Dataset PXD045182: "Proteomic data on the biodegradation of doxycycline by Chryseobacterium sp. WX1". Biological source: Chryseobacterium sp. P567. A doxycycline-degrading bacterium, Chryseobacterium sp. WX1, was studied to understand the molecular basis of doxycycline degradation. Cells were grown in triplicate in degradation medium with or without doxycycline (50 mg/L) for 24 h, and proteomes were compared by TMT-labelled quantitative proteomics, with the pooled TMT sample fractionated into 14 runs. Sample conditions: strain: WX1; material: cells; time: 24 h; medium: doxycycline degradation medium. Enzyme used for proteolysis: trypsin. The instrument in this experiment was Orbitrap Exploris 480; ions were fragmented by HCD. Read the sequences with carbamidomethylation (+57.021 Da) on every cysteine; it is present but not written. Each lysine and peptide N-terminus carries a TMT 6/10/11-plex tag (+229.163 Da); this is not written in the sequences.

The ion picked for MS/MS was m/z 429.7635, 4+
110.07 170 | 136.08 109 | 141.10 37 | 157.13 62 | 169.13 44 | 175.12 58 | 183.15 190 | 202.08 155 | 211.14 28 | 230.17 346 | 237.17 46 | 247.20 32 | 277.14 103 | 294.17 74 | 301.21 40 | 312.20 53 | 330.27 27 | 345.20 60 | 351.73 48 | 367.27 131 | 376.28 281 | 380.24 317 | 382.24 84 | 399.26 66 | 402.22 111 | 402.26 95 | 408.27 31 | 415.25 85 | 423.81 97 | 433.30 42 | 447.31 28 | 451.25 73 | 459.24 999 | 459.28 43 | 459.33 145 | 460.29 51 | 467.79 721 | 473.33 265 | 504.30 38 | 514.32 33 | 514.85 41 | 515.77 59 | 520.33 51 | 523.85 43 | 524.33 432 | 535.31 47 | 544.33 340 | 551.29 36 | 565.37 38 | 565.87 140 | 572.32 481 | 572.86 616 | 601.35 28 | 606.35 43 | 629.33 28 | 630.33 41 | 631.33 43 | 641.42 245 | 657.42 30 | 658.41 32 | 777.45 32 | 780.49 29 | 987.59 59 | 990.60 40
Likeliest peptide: DGGLPIHRPAPK, probability 0.99
PTMs: only the fixed ones
Chemical formula: C72[13C]8H132N20[15N]2O19
Bonds covered: 10 of 11
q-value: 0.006
Observed mass: 1715.025 Da
Order not shown by the fragments: P9-A10
Explained peaks:
mz,ion
459.24,b_3
467.79,y_6(2+)
572.86,y_8(2+)
572.32,b_4
524.33,y_7(2+)
230.17,tag ion
544.33,a_4
376.28,y_1
473.33,y_2
641.42,y_4
183.15,int LP-CO
110.07,immonium H
402.22,b_2
382.24,y_8(3+)
294.17,int HR
399.26,y_5(2+)
345.20,b_1
312.20,y_6(3+)
237.17,y_2(2+)
459.28,y_6-NH3(2+)
780.49,y_5-NH3
211.14,int LP